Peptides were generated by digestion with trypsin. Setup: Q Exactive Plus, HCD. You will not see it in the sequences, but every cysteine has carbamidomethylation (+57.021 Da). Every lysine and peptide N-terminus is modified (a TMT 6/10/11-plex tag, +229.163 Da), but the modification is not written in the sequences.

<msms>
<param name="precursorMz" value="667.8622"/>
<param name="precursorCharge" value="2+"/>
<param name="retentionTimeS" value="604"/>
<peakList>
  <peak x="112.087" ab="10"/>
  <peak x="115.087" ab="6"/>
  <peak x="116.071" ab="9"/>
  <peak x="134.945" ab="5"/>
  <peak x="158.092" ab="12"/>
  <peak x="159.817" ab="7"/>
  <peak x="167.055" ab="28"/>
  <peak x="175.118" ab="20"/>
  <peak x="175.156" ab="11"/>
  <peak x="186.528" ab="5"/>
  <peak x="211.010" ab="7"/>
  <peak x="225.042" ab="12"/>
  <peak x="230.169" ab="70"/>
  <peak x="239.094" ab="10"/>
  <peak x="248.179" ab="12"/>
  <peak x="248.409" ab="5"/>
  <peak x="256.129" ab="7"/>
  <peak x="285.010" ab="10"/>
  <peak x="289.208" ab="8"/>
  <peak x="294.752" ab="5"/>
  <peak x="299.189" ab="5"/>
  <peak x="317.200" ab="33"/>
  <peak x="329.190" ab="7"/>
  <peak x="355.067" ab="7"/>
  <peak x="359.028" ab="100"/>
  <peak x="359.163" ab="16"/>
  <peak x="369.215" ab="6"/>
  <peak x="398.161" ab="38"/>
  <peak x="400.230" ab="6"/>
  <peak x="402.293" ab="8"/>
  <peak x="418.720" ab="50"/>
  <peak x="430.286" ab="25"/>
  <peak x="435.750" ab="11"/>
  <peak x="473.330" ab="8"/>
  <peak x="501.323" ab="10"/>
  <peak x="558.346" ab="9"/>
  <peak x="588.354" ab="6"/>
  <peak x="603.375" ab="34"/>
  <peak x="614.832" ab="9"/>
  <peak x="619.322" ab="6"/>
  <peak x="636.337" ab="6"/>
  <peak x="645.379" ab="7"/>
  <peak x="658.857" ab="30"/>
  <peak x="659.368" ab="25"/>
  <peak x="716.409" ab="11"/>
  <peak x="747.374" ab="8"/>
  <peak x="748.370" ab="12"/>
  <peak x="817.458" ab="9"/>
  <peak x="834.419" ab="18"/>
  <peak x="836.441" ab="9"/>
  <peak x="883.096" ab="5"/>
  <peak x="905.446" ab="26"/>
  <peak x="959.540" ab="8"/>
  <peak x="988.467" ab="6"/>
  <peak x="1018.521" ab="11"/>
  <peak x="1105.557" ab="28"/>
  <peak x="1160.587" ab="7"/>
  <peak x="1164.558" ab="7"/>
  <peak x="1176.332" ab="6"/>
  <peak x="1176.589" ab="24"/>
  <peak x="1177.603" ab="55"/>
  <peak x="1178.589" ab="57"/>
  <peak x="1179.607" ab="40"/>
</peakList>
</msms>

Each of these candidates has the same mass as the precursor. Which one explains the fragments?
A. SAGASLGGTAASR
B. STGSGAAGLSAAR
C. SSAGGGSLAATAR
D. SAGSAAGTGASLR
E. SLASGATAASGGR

Answer: E

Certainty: 0.99
Fragment annotation:
mz,ion
112.09,immonium R-NH3
158.09,y1-NH3+
175.12,y1+
230.17,cleaved tag
289.21,a1+
317.20,b1+
359.16,y4-NH3+
402.29,a2+
430.29,b2+
473.33,a3+
501.32,b3+
588.35,b4+
619.32,y7+
645.38,b5+
658.86,precursor-H2O++
716.41,b6+
747.37,y9+
817.46,b7+
834.42,y10+
905.45,y11+
959.54,b9+
1018.52,y12+